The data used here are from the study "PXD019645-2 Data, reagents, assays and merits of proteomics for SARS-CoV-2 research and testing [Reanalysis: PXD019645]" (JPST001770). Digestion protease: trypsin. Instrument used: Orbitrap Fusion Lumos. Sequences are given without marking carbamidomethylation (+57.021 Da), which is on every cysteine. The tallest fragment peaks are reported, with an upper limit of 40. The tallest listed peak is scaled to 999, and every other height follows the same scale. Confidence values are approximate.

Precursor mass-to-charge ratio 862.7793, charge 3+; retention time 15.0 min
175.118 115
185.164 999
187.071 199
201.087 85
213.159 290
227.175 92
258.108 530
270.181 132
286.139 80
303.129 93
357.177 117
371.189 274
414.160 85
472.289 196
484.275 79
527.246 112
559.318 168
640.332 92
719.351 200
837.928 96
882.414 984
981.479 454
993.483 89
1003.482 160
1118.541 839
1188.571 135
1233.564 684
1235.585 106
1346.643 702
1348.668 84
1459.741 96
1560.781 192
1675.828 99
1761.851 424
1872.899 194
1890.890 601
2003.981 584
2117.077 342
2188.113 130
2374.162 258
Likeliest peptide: LVGEALLESNTIIDHVYCSPSLR
Match probability: 0.99
Alternative assignments: none
Mods: only the fixed ones | Chemical formula: C113H184N30O37S | Matched intensity: 91% | Neutral mass: 2585.316 Da | Stretches of unproven order: L1-V2, S9-N10, P20-L22
Annotated peaks:
175.118 115 <y1>
185.164 999 <a2>
187.071 199 <int GE>
201.087 85 <int EA>
213.159 290 <b2>
227.175 92 <int LL>
258.108 530 <int GEA>
270.181 132 <b3>
286.139 80 <int VGE>
303.129 93 <int SNT>
357.177 117 <int VGEA>
371.189 274 <int GEAL>
414.160 85 <?>
472.289 196 <y4>
484.275 79 <?>
527.246 112 <?>
559.318 168 <y5>
640.332 92 <?>
719.351 200 <y6>
837.928 96 <?>
882.414 984 <y7>
981.479 454 <y8>
993.483 89 <y17-H2O 2+>
1003.482 160 <?>
1118.541 839 <y9>
1188.571 135 <?>
1233.564 684 <y10>
1235.585 106 <?>
1346.643 702 <y11>
1348.668 84 <?>
1459.741 96 <y12>
1560.781 192 <y13>
1675.828 99 <?>
1761.851 424 <y15>
1872.899 194 <y16-H2O>
1890.890 601 <y16>
2003.981 584 <y17>
2117.077 342 <y18>
2188.113 130 <y19>
2374.162 258 <y21>